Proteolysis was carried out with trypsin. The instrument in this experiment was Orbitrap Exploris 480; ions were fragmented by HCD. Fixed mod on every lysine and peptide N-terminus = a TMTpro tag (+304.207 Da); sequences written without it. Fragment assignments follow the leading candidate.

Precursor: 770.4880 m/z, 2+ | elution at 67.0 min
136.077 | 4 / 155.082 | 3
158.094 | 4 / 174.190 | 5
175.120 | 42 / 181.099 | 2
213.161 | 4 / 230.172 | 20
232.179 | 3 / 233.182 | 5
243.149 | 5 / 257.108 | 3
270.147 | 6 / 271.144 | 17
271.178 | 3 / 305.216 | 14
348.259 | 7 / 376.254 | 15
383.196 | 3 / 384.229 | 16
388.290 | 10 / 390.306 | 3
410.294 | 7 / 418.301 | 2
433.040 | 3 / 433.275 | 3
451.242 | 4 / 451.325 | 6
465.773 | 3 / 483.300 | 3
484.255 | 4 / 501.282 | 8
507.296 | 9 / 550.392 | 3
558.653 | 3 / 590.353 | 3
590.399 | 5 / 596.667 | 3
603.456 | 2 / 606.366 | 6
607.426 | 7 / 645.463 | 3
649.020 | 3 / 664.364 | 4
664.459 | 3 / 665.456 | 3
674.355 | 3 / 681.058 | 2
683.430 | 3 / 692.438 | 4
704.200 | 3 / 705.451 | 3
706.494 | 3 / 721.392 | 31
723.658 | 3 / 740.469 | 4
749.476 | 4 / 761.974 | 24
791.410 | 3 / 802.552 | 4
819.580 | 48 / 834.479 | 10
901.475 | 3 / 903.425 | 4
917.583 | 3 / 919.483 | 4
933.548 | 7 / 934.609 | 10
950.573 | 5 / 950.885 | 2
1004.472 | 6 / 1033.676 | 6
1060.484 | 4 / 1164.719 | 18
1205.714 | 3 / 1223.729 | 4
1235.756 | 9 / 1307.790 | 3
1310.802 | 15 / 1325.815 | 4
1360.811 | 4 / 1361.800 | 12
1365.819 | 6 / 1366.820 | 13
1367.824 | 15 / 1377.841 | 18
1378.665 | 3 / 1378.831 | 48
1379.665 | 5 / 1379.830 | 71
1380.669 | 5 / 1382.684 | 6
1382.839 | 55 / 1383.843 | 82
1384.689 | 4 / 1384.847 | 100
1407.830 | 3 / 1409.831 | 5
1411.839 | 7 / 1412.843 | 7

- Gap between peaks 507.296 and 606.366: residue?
  They sit 99.070 apart, and that matches valine (V) (residue mass 99.068).

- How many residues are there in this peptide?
  A total of 8 residues.

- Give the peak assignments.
  y1 +R 175.120, y2 +K 607.426, y3 +V 706.494, y4 +I 819.580, y4(2+) 410.294, y5 +D 934.609, y6 +V 1033.676, y7 +M 1164.719, b1 +A 376.254, b2 +M 507.296, b3 +V 606.366, b4 +D 721.392, b5 +I 834.479, b6 +V 933.548, b7(2+) +K 683.430, y1-17 158.094, y2-17 590.399, y4-17 802.552, y5-17 917.583, a1 348.259, prec-17(2+) 761.974, int. IVK 645.463, whole tag 305.216

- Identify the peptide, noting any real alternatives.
  1. AMVDIVKR 0.99

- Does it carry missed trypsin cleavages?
  The missed-cleavage count is 1, with no cut after K7.

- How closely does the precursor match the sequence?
  Using the theoretical m/z of 770.4805, one obtains an error of +9.8 ppm.

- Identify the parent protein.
  Metabotropic glutamate receptor 5 (Grm5, Q3UVX5), residues 200 to 207.